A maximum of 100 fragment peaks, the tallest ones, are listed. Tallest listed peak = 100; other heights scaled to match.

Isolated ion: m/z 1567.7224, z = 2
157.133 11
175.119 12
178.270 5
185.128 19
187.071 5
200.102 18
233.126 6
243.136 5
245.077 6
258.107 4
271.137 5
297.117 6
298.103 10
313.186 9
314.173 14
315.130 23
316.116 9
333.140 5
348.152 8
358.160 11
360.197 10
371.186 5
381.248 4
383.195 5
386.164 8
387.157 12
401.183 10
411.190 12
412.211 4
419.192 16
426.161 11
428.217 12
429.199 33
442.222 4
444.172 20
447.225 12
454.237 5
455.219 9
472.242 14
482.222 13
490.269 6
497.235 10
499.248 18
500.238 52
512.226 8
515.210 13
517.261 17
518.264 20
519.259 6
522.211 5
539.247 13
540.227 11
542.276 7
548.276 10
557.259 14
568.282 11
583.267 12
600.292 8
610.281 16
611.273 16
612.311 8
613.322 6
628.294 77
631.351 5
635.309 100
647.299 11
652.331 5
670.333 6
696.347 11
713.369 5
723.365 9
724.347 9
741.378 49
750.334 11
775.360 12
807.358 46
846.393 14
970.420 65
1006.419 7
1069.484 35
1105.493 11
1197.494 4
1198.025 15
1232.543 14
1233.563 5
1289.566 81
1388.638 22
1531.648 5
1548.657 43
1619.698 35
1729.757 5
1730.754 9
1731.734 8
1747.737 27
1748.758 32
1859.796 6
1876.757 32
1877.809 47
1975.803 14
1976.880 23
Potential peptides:
1. ALEDAQIPYSAVEQAC(+57.02)VGYVYGDSTSGQR (0.99)
Formula: C134H204N36O49S | Calculated mass: 3133.4299 Da | Share of listed intensity explained: 64% | Cleavages seen: 21 of 28 | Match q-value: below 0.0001 | Protein match: Sterol carrier protein 2 (Scp2, P32020) | Location: 46-74 | Stretches of unproven order: A1-L2, P8-E13, G27-Q28
Peak labels: 175.119 = y1 | 360.197 = y3 | 447.225 = y4 | 548.276 = y5 | 635.309 = y6 | 750.334 = y7 | 807.358 = y8 | 970.420 = y9 | 1069.484 = y10 | 1232.543 = y11 | 1289.566 = y12 | 1388.638 = y13 | 1548.657 = y14 | 1619.698 = y15 | 1747.737 = y16 | 185.128 = b2 | 314.173 = b3 | 429.199 = b4 | 500.238 = b5 | 628.294 = b6 | 741.378 = b7 | 1531.648 = y14-17 | 1730.754 = y16-17 | 1859.796 = y17-17 | 411.190 = b4-18 | 482.222 = b5-18 | 610.281 = b6-18 | 611.273 = b6-17 | 723.365 = b7-18 | 724.347 = b7-17 | 1729.757 = b16-17 | 157.133 = a2 | 472.242 = a5 | 600.292 = a6 | 187.071 = DA internal | 200.102 = AQ internal | 245.077 = ED internal | 258.107 = EQ internal | 313.186 = AQI internal | 315.130 = DAQ internal | 333.140 = STSG internal | 348.152 = PYS internal | 358.160 = LED internal | 419.192 = PYSA internal | 444.172 = EDAQ internal | 647.299 = PYSAVE internal

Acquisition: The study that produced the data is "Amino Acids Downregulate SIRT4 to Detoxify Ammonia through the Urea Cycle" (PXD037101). The sample is from Mus musculus. The study asks how amino acids regulate ammonia removal and shows that SIRT4 removes lysine carbamylation from ornithine transcarbamylase (OTC K307) to inactivate it. These two runs are carbamyl-lysine-enriched peptide analyses of mouse liver, used to screen for carbamylated proteins. Conditions of this sample: material: liver; extract: carbamyl-lysine peptide immunoenrichment. The digesting enzyme was trypsin. These are HCD spectra acquired on Orbitrap Fusion Lumos.